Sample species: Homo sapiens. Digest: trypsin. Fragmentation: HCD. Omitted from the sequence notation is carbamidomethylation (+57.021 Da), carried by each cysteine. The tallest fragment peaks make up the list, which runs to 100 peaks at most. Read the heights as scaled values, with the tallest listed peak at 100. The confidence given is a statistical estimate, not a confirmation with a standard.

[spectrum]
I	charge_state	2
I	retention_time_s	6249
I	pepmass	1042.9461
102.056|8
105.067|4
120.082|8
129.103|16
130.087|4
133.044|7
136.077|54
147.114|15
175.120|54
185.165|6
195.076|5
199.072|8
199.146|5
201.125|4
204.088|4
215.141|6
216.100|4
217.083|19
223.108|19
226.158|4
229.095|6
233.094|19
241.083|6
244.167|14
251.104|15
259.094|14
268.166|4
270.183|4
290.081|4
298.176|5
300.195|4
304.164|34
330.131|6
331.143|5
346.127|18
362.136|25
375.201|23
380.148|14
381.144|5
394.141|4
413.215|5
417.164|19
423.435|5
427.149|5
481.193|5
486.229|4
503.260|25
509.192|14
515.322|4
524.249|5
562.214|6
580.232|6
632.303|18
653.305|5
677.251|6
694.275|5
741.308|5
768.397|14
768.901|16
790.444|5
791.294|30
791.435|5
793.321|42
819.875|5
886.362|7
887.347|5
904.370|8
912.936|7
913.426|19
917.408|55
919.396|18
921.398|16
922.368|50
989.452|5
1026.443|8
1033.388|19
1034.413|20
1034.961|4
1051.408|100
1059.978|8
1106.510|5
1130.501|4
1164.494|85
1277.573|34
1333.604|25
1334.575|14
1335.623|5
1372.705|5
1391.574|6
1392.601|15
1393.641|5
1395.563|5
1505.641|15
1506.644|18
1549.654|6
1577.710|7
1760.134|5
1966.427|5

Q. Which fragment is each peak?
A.
y1+ +R 175.120
y2+ +E 304.164
y3+ +A 375.201
y6+ +CEQ(deam) 793.321
y7+ +E 922.368
y8+ +E 1051.408
y9+ +I 1164.494
y10+ +L 1277.573
b2+ +YS 251.104
b3+ +E 380.148
b4+ +E 509.192
b5+ +A 580.232
b6+ +N 694.275
b8+ +NL 921.398
y4-H2O+ 486.229
y8-H2O+ 1033.388
b2-H2O+ 233.094
b3-H2O+ 362.136
b5-H2O+ 562.214
b6-NH3+ 677.251
b7-NH3+ 791.294
b8-NH3+ 904.370
a2+ 223.108
a4+ 481.193
int. SE-H2O 199.072
int. SE 217.083
int. NN 229.095
int. EE-H2O 241.083
int. EE 259.094
int. EC 290.081
int. EEA 330.131
int. SEE 346.127
int. ANNL 413.215
int. SEEA 417.164
imm. E 102.056
imm. C(cam) 133.044
imm. Y 136.077

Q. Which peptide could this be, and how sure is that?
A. YSEEANNLIEECEQ(deam)AER
Match probability: 99%

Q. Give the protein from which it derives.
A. ERO1-like protein alpha (ERO1A, Q96HE7), residues 120 to 136.

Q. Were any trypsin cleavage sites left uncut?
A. Zero.